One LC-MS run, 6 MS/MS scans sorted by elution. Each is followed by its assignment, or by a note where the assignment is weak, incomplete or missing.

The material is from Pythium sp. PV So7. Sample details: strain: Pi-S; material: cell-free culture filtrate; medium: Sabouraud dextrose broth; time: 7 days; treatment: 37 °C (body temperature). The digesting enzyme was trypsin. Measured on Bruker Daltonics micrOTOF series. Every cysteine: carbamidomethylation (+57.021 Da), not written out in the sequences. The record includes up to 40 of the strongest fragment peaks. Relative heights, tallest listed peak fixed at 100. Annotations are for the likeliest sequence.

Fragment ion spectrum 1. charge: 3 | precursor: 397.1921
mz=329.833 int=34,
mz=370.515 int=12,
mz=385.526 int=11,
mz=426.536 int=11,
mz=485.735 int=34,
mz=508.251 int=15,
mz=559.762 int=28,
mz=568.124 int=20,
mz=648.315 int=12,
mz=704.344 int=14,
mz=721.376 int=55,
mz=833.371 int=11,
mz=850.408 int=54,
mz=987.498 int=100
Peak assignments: 508.25 is y4+, 721.38 is y6+, 850.41 is y7+, 329.83 is y8+++, 559.76 is y9++, 704.34 is y6-NH3+, 485.74 is y8-NH3++
Best match: AMHEGRDFAR (prob. 90%)
Backbone bonds with an ion: 5 of 9

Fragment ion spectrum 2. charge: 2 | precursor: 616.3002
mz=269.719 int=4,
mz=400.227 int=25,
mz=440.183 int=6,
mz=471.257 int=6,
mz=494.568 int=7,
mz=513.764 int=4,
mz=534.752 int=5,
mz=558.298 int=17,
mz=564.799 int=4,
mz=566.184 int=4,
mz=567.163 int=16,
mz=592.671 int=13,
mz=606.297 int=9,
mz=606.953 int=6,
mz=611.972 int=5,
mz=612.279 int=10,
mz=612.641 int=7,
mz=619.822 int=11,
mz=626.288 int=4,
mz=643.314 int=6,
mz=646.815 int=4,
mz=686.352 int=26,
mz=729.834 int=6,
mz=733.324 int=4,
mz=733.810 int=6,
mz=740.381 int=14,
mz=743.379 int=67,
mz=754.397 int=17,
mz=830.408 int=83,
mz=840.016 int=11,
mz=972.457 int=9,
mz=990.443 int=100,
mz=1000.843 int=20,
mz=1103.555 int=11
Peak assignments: 400.23 is y4+, 558.30 is y6+, 686.35 is y8+, 743.38 is y9+, 830.41 is y10+, 990.44 is y11+
Best match: GAICSGAGSAPAGR (prob. 90%)
Backbone bonds with an ion: 6 of 13

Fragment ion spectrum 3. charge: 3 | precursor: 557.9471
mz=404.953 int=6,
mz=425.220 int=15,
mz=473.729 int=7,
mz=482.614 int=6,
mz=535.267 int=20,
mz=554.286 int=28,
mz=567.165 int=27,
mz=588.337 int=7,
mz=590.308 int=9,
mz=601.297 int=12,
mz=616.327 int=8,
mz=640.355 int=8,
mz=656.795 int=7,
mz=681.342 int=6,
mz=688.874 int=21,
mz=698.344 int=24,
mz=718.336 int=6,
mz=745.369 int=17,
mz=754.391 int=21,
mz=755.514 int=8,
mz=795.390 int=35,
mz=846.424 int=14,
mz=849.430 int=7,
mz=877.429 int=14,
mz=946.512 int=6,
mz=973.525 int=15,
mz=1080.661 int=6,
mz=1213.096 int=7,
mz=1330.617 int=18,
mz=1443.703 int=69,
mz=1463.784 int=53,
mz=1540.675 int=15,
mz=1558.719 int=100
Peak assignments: 535.27 is y5+, 698.34 is y6+, 795.39 is y7+, 601.30 is y10++, 1330.62 is y11+, 1443.70 is y12+, 1558.72 is y13+, 877.43 is b7+, 656.80 is y11-H2O++
Best match: IDLEKDYPYTAESK (prob. 99%)
Backbone bonds with an ion: 7 of 13

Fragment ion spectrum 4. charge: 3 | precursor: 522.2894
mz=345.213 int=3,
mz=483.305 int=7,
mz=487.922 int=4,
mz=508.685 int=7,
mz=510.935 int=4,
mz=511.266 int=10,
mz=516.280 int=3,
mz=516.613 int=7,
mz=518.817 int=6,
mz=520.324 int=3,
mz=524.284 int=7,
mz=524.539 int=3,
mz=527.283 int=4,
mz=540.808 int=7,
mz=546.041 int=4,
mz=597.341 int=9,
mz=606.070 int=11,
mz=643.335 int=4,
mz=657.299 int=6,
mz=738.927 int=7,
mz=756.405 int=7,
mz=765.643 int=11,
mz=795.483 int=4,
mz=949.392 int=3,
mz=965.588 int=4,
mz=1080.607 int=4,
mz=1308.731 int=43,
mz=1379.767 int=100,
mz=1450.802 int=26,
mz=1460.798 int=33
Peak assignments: 795.48 is y6+, 965.59 is y8+, 483.31 is y8++, 1080.61 is y9+, 540.81 is y9++, 1308.73 is y11+, 1379.77 is y12+, 1450.80 is y13+, 516.28 is precursor-H2O+++, 516.61 is precursor-NH3+++
Best match: NAADIDAVLEHLRK (prob. 90%)
Backbone bonds with an ion: 6 of 13

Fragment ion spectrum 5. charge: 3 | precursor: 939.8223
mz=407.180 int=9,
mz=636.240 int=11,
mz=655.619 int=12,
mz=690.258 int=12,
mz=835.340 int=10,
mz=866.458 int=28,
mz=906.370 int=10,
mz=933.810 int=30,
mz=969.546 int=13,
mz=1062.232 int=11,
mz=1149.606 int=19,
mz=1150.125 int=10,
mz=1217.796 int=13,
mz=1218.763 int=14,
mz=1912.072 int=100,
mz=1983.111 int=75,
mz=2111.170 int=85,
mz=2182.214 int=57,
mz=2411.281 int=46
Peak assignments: 1912.07 is y16+, 1983.11 is y17+, 2111.17 is y18+, 2182.21 is y19+, 2411.28 is y21+, 866.46 is y22+++, 636.24 is b5+, 835.34 is b7+, 906.37 is b8+, 690.26 is b6-NH3+, 933.81 is precursor-H2O+++
Best match: YGWNDAQAPVIIQSFEPTNLRELR (prob. 60%)

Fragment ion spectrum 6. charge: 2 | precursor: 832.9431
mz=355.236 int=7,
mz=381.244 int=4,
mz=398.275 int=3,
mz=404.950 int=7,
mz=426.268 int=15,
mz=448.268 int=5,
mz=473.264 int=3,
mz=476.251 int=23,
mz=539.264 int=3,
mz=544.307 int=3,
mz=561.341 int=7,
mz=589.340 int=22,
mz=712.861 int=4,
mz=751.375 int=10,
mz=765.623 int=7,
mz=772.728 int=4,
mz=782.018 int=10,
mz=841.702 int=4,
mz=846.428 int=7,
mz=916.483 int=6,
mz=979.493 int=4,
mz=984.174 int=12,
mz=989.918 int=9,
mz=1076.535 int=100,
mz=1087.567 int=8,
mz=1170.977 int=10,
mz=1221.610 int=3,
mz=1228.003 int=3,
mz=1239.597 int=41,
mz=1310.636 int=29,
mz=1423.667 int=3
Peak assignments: 751.38 is y7+, 979.49 is y9+, 1076.54 is y10+, 1239.60 is y11+, 1310.64 is y12+, 355.24 is b4+, 426.27 is b5+, 589.34 is b6+, 1221.61 is y11-H2O+, 398.28 is a5+, 561.34 is a6+
Best match: AGIIAYPDIFGLDSGR (prob. 90%)
Backbone bonds with an ion: 5 of 15